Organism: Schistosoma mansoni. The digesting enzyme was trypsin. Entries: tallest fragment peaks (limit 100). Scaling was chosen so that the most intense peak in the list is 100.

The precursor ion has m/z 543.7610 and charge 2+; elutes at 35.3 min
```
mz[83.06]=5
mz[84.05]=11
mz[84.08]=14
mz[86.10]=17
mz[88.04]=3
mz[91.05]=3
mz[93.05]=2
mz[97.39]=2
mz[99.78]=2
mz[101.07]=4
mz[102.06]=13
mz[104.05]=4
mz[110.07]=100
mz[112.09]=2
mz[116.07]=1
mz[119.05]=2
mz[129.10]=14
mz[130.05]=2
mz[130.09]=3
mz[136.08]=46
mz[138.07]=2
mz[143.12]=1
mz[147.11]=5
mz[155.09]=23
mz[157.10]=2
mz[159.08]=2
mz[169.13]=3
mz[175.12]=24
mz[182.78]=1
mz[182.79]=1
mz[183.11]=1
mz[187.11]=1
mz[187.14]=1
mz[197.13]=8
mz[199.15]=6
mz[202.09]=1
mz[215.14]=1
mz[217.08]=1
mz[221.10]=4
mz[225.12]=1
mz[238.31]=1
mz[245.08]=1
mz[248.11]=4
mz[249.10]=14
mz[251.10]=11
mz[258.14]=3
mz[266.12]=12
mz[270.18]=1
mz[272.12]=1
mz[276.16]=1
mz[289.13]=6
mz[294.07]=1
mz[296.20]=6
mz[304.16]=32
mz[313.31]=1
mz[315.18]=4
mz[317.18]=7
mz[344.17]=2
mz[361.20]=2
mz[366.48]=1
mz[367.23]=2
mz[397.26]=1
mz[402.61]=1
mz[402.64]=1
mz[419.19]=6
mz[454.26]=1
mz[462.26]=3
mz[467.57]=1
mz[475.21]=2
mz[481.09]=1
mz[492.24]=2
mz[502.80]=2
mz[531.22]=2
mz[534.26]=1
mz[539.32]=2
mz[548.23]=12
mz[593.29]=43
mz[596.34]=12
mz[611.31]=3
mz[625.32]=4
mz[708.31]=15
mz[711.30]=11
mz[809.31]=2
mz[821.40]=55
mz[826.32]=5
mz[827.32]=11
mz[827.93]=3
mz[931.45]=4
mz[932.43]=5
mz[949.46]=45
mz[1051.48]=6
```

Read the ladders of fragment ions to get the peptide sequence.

With m/z 543.7610 and charge 2+, the precursor has a neutral mass of 1085.507 Da.

y series, read from the C-terminus, beginning at water plus a proton (19.018):
y1 175.12: +156.10 = R
y3 492.24: +317.12 = a gap, perhaps M + W
y4 593.29: +101.05 = T
y5 708.31: +115.02 = D
y6 821.40: +113.09 = L/I
y7 949.46: +128.06 = Q
From the last y ion to the whole peptide (MH+): 137.05 = H

Partial sequence: HQLDT{317.12}R. L stands for leucine or isoleucine, which have the same mass.

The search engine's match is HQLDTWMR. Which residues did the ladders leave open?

WM weighs 317.120, for the gap of 317.12.
The whole peptide comes to 1085.508 Da, against 1085.507 measured.

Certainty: confident
Peak assignments:
84.05 → immonium Q-NH3
86.10 → immonium L/I
88.04 → immonium D
101.07 → immonium Q
104.05 → immonium M
110.07 → immonium H
112.09 → immonium R-NH3
175.12 → y1
217.08 → internal DT
248.11 → b2-H2O
249.10 → b2-NH3
266.12 → b2
289.13 → y2-NH3
361.20 → b3-H2O
475.21 → y3-NH3
492.24 → y3
593.29 → y4
708.31 → y5
821.40 → y6
931.45 → y7-H2O
932.43 → y7-NH3
949.46 → y7